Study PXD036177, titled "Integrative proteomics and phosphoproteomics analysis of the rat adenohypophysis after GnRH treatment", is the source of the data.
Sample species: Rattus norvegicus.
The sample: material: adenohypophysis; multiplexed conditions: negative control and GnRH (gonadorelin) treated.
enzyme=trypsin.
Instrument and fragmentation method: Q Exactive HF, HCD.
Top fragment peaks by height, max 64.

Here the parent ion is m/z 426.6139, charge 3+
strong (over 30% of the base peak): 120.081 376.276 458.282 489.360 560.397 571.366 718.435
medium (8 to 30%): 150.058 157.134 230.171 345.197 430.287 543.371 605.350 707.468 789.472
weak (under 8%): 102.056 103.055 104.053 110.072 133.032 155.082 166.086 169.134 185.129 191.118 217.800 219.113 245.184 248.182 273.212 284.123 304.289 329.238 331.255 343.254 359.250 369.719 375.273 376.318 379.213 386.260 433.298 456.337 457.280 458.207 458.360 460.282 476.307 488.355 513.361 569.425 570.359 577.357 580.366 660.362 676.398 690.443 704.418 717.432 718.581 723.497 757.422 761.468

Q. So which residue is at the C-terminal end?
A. The residue is lysine (K).

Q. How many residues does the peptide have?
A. It has 7 residues.

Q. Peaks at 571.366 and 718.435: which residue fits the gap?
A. Gap of 147.069 observed, consistent with residue mass 147.068 for phenylalanine (F).

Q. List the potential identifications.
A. [+229.1629]-DIIFAIK[+229.1629] (good) / [+229.1629]-DLIFALK[+229.1629] (speculative)
I/L variants: identical fragment masses.

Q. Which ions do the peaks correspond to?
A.
imm. F	120.08
internal AI-CO	157.13
internal AI	185.13
internal FA-CO	191.12
internal FA	219.11
intact tag	230.17
y2++	245.18
b1	345.20
y1-NH3	359.25
y1	376.28
a2	430.29
b2	458.28
y2	489.36
a3	543.37
y3	560.40
b3	571.37
y4-NH3	690.44
y4	707.47
b4	718.44
b5	789.47

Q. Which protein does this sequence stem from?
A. Pyruvate dehydrogenase E1 component subunit beta, mitochondrial (Pdhb, P49432), residues 348 to 354; it is shared, with other genes numbering 2.

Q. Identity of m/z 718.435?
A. The peak at m/z 718.435 comes from b4, that is, the first 4 residues (DIIF), charge 1+.

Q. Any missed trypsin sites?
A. No missed cleavages.